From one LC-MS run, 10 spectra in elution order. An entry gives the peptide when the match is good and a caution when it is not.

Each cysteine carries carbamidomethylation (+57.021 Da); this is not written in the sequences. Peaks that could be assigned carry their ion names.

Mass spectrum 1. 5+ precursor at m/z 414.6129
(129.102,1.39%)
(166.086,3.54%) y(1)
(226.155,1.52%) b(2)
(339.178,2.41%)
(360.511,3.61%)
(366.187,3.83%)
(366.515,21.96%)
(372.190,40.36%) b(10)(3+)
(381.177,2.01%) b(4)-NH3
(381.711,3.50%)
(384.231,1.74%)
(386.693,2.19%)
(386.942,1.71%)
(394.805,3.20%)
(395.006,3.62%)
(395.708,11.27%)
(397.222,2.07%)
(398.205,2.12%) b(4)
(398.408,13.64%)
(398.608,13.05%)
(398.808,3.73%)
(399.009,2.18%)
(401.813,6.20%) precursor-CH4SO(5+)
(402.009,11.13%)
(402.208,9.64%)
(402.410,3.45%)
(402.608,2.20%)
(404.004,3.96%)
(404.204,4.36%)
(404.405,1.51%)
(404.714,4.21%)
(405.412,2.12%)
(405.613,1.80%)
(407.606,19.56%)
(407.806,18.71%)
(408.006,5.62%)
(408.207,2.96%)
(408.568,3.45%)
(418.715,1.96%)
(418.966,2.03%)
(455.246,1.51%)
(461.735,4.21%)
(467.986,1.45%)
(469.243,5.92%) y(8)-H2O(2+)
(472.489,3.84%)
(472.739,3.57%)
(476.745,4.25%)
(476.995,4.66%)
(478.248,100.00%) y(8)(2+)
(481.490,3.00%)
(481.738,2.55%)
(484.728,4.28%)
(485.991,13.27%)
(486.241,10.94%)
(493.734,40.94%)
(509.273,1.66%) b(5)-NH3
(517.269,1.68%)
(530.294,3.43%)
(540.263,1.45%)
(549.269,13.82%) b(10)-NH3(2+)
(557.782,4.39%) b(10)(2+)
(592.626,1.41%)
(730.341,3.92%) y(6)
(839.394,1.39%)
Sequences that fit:
1. KPGDKTM[Oxidation]KPDPKGSKEYF [fairly confident, 90%]
Calculated monoisotopic mass: 2068.0299 Da | Taxon: Chlamydomonas reinhardtii

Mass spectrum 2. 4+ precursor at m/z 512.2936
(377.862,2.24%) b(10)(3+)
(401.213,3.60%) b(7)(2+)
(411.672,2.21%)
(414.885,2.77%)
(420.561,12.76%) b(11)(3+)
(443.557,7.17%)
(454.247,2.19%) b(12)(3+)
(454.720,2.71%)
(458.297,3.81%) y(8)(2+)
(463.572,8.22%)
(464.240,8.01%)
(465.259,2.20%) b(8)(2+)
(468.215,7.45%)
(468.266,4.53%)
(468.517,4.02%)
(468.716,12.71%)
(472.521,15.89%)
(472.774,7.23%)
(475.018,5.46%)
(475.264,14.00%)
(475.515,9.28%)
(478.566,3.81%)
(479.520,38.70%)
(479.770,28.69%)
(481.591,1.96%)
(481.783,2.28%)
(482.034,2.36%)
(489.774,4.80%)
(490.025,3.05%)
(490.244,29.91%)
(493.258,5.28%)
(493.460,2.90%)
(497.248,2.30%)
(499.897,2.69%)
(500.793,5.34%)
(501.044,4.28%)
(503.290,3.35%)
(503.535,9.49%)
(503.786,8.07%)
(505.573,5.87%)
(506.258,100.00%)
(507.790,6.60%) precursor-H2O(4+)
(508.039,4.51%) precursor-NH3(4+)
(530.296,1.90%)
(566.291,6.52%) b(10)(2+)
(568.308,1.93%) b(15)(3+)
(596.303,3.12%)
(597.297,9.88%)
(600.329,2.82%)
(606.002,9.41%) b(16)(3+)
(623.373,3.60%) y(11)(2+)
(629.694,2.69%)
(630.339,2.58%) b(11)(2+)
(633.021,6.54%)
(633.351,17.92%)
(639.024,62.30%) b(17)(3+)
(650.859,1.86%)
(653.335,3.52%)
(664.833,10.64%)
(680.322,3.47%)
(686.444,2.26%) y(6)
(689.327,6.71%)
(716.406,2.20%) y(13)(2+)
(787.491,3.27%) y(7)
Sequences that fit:
1. KKRSDADKSDKTVKDLVL [confident, 99%]
Calculated monoisotopic mass: 2045.1481 Da | Taxon: Chlamydomonas reinhardtii

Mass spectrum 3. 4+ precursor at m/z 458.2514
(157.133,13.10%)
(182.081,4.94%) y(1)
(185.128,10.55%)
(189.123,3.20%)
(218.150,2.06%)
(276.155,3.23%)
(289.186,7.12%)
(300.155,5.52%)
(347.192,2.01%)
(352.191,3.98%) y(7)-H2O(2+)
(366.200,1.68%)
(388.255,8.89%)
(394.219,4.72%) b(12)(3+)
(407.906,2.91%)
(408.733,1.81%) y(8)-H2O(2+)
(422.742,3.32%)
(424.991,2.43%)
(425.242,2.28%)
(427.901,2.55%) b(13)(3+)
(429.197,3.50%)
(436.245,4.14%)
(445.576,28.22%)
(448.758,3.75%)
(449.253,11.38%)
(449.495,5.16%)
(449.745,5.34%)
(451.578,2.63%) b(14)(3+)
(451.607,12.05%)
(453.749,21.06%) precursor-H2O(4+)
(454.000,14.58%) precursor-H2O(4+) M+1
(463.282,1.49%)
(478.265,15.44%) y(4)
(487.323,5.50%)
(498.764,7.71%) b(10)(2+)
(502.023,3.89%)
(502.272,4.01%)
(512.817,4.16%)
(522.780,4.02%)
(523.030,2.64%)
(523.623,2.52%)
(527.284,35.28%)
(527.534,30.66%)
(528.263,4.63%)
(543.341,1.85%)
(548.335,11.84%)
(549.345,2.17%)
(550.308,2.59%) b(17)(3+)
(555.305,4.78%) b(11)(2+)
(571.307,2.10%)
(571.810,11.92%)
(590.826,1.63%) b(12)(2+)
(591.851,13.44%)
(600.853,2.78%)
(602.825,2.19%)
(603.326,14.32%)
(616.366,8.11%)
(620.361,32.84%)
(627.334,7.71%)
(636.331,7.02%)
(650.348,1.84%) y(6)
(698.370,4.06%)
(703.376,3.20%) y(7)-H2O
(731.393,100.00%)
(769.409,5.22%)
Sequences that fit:
1. DKARQGATPALATAPKAY [fairly confident, 90%]
Calculated monoisotopic mass: 1828.9795 Da | Taxon: Chlamydomonas reinhardtii

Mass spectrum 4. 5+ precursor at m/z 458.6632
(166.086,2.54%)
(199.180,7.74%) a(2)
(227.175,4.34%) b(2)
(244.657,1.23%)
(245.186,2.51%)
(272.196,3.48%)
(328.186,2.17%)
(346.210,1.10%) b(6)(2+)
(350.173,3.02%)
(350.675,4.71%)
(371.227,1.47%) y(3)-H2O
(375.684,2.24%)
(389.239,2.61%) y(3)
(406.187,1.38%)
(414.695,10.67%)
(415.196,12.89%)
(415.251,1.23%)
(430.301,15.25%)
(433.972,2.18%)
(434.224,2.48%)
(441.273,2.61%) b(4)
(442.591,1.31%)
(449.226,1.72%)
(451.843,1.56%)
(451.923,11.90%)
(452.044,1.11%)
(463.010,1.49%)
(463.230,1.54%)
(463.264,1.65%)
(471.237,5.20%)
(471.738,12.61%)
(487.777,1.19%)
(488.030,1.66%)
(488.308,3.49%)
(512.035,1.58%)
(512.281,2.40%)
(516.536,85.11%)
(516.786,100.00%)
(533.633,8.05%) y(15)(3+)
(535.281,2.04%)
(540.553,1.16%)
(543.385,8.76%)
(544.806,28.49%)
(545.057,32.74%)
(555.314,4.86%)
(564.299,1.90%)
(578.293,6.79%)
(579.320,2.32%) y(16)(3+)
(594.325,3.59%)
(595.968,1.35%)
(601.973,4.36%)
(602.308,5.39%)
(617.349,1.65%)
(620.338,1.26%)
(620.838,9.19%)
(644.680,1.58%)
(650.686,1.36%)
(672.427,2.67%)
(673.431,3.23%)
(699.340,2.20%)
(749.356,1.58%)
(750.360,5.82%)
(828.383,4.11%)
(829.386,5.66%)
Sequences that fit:
1. IIDVLHPGRANVSKSELAEKL [fairly confident, 90%]
Calculated monoisotopic mass: 2288.2852 Da | Taxon: Chlamydomonas reinhardtii

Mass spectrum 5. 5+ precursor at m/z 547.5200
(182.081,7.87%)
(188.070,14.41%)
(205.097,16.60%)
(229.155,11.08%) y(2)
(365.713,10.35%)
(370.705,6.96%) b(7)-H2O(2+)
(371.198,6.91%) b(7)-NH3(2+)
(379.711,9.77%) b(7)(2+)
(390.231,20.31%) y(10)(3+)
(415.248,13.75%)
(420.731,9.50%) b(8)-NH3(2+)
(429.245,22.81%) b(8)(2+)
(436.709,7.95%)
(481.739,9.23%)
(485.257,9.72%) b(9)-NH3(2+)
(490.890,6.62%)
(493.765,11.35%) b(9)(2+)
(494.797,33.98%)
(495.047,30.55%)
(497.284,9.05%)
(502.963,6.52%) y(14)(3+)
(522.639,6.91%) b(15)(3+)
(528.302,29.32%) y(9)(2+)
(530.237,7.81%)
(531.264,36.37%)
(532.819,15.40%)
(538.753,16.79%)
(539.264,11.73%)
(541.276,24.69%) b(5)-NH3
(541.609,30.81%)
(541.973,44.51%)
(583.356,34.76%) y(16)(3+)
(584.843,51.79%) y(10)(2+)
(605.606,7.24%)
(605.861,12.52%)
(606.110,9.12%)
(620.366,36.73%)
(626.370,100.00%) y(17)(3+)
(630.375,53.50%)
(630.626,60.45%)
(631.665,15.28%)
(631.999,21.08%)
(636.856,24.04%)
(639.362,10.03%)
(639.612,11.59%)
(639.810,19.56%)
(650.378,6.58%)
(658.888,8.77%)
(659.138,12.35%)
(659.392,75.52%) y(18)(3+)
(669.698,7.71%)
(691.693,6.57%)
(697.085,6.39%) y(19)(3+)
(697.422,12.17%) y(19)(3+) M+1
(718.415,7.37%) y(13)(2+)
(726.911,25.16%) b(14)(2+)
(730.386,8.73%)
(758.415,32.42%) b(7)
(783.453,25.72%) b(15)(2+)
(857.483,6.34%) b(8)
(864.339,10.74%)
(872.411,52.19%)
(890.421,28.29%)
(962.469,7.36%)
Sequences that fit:
1. TNVRSSLVEIKAPGIIARQSVREPL [fairly confident, 90%]
Calculated monoisotopic mass: 2732.5661 Da | Taxon: Chlamydomonas reinhardtii

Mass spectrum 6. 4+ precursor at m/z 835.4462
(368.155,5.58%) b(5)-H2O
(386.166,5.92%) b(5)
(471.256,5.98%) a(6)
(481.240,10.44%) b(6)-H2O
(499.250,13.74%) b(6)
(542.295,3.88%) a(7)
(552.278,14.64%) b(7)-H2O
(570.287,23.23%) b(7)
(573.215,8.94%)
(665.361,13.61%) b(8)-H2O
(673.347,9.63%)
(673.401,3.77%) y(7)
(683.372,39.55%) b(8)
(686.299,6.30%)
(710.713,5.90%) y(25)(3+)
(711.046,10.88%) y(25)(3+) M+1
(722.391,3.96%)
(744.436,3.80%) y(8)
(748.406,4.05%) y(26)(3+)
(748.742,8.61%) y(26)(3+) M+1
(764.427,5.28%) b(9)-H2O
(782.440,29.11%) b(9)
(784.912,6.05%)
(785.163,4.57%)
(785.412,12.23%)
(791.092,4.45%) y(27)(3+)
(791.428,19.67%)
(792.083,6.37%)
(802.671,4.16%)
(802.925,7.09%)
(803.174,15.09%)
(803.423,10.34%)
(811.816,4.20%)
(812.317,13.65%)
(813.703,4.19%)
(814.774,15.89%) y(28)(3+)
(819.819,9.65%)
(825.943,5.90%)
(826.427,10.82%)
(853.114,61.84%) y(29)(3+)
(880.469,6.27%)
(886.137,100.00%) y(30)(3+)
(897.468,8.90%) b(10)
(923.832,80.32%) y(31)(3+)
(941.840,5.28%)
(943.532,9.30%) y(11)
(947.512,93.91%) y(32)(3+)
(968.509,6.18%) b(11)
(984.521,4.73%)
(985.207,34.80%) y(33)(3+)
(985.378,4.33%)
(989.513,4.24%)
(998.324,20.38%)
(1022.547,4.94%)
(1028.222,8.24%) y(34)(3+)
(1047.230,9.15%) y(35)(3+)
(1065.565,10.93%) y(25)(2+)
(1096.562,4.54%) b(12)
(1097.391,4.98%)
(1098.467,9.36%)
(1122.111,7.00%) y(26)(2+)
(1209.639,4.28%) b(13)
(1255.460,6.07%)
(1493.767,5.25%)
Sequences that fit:
1. AGAGELALVDAQISASDSAAGKAAAAKGAAAAARTAAL [fairly confident, 90%]
Calculated monoisotopic mass: 3337.7590 Da | Taxon: Chlamydomonas reinhardtii

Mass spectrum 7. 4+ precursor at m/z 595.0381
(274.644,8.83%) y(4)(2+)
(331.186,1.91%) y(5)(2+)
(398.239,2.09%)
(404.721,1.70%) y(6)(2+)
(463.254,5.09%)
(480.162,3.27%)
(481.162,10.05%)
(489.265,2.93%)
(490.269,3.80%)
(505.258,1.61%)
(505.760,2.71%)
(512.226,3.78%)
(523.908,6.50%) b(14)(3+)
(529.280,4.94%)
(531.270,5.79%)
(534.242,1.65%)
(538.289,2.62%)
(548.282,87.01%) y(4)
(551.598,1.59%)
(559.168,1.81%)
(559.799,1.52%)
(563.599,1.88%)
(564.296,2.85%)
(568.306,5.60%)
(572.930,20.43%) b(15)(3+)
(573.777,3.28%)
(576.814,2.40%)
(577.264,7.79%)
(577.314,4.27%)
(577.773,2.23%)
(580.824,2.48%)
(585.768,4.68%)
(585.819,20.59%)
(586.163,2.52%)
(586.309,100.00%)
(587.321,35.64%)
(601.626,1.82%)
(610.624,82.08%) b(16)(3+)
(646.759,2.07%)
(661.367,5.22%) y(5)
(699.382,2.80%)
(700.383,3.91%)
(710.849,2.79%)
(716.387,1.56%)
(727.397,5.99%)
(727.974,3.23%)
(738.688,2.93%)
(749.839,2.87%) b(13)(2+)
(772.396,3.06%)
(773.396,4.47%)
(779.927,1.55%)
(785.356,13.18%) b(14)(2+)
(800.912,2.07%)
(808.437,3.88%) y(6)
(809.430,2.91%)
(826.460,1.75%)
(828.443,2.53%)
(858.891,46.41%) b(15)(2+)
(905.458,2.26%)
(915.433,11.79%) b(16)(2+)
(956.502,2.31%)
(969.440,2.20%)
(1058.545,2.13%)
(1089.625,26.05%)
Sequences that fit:
1. NIHHSPAVWDDPEAFIPERF [tentative, 60%]

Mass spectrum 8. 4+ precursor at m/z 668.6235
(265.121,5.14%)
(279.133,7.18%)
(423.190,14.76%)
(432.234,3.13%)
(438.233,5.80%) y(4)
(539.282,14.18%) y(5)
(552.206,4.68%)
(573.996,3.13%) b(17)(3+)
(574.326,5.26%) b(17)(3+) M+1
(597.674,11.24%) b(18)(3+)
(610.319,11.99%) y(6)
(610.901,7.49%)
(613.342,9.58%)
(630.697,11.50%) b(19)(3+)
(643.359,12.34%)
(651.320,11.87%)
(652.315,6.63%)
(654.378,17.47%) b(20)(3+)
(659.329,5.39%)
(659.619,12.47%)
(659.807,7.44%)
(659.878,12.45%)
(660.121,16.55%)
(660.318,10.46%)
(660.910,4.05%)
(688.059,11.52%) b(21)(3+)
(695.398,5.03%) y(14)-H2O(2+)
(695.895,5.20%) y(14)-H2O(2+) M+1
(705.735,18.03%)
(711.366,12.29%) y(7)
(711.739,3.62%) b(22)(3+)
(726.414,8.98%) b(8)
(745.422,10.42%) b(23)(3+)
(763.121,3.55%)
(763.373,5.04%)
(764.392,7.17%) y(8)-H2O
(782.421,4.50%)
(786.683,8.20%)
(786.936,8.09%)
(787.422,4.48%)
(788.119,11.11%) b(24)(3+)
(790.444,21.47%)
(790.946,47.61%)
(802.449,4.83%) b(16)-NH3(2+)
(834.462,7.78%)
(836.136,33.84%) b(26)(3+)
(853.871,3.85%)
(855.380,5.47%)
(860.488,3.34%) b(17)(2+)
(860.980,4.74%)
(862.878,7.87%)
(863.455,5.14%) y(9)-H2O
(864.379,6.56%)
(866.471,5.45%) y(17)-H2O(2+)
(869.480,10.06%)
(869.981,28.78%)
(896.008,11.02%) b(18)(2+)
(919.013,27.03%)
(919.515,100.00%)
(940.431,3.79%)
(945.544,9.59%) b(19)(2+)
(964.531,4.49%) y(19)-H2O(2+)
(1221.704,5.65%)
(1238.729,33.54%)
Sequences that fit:
1. GGKELGALPVQDVISRVAVATATKGSF [fairly confident, 90%]
Calculated monoisotopic mass: 2670.4705 Da | Taxon: Chlamydomonas reinhardtii

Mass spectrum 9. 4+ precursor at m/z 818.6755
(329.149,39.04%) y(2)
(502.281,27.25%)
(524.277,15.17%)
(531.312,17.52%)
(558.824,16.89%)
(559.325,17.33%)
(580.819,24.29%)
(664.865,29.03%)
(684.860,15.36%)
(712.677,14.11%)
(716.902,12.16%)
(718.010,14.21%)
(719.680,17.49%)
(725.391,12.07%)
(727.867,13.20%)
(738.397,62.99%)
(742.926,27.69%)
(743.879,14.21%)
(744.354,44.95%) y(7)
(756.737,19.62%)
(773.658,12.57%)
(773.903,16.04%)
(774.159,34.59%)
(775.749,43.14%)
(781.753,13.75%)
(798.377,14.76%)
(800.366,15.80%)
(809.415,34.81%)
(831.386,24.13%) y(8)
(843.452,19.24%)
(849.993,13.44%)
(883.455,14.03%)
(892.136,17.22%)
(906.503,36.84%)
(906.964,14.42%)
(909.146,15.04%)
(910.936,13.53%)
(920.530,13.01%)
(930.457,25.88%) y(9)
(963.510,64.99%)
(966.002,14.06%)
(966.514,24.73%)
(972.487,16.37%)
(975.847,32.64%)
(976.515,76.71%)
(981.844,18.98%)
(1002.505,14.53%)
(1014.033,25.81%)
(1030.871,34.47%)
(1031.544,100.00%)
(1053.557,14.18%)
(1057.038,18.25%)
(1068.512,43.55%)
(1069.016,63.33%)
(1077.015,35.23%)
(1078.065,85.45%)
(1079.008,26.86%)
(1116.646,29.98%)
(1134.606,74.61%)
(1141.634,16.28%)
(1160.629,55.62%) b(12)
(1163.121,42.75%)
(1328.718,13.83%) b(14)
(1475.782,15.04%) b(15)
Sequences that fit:
1. VPVPDSANLGPLPAFPSPASSIQVVSGSASIFY [tentative, 60%]

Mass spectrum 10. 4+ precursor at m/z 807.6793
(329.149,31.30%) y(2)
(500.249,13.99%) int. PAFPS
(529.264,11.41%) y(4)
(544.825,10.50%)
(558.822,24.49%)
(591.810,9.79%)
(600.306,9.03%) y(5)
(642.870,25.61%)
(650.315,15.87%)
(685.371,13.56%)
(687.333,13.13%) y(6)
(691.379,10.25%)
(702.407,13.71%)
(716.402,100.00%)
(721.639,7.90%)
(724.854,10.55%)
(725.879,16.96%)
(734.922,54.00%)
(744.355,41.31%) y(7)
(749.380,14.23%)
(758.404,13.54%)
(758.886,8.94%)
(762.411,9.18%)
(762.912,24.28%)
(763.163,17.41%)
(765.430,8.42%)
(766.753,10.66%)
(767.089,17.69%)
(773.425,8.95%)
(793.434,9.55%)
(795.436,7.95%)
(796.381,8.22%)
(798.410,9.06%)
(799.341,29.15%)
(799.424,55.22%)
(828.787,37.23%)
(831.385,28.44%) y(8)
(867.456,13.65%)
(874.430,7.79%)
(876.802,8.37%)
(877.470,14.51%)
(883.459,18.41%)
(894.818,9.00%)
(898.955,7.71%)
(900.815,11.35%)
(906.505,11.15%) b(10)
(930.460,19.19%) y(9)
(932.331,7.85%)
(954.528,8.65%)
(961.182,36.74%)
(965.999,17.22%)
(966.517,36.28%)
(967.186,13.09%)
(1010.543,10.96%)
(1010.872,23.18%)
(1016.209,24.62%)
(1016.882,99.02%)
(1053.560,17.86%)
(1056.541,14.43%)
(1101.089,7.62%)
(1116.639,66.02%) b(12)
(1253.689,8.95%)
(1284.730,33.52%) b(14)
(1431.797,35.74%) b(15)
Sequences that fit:
1. APVPVSANLGPLPAFPSPASSIQVVSGSASIFY [fairly confident, 90%]
Calculated monoisotopic mass: 3226.6914 Da | Taxon: Chlamydomonas reinhardtii

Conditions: Origin (species): Chlamydomonas reinhardtii. Co-fractionation and crosslinking mass spectrometry to discover conserved protein complexes in Chlamydomonas reinhardtii. A native cell extract was separated by size exclusion chromatography. Each fraction was crosslinked with DSSO and digested with trypsin or chymotrypsin, and each digest was run twice. Native lysate fractionated on BioSep SEC-s-4000; fractions crosslinked with 0.5 mM DSSO for 1 h, ultrafiltered, reduced/alkylated, digested with trypsin or chymotrypsin, C18 desalted; Orbitrap Fusion Lumos, 135 min data-dependent MS2 (CID) and MS3 (HCD) crosslink method. Recorded for this sample: run type: fraction series; strain: UTEX 90; material: whole-cell native extract; treatment: DSSO crosslinking (0.5 mM, 1 hour); extract: size exclusion chromatography fraction of native extract; fraction: SEC fraction 19. The sample was digested using chymotrypsin. Tandem mass spectra were obtained on Orbitrap Fusion Lumos by means of CID fragmentation.